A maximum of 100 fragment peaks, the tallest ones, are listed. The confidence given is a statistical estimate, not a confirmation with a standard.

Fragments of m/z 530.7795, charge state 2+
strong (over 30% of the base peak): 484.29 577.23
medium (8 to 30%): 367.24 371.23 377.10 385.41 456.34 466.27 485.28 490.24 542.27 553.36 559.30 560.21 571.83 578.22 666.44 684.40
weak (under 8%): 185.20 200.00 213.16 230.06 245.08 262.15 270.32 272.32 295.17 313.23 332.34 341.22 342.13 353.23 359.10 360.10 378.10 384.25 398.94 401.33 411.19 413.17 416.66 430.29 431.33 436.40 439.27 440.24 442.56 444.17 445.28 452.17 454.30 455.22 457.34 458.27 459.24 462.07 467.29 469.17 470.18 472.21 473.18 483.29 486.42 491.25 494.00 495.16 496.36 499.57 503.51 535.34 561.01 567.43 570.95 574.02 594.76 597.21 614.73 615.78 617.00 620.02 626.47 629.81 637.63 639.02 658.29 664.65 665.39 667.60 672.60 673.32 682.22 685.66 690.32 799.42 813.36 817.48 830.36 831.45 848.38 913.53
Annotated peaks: 185.20 a2; 213.16 b2; 245.08 y2-17; 262.15 y2; 353.23 b4-18; 359.10 y3-18; 360.10 y3-17; 371.23 b4; 377.10 y3; 378.10 y3 isotope; 456.34 a5; 466.27 b5-18; 467.29 b5-18 isotope; 472.21 y4-18; 484.29 b5; 485.28 b5 isotope; 490.24 y4; 491.25 y4 isotope; 553.36 b6-18; 559.30 y5-18; 560.21 y5-17; 577.23 y5; 578.22 y5 isotope; 666.44 b7-18; 667.60 b7-18 isotope; 673.32 y6-17; 684.40 b7; 690.32 y6; 799.42 b8; 848.38 y8; 913.53 b9
Top hit: LVSAISIDNE
Confidence in the match: confident, 99%
Other candidates: none close
Modifications: none | Chemical formula: C45H77N11O18 | Error: -0.3 ppm | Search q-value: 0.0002 | From protein: Fatty acid synthase subunit alpha (fas2, Q10289) | Protein's organism: Schizosaccharomyces pombe | Precursor neutral mass: 1059.544 Da | Order not fixed by the main ion series: L1-V2, S3-A4

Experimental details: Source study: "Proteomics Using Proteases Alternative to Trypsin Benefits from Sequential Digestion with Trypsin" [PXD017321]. Sample origin: Schizosaccharomyces pombe OY26. Recorded for this sample: strain: oy26; material: whole cell lysate; extract: in-gel digest with GluC. Protein digestion was performed with Glu-C. Setup: LTQ Orbitrap Elite, CID. Fragment masses are of low resolution, good to about 0.5 m/z.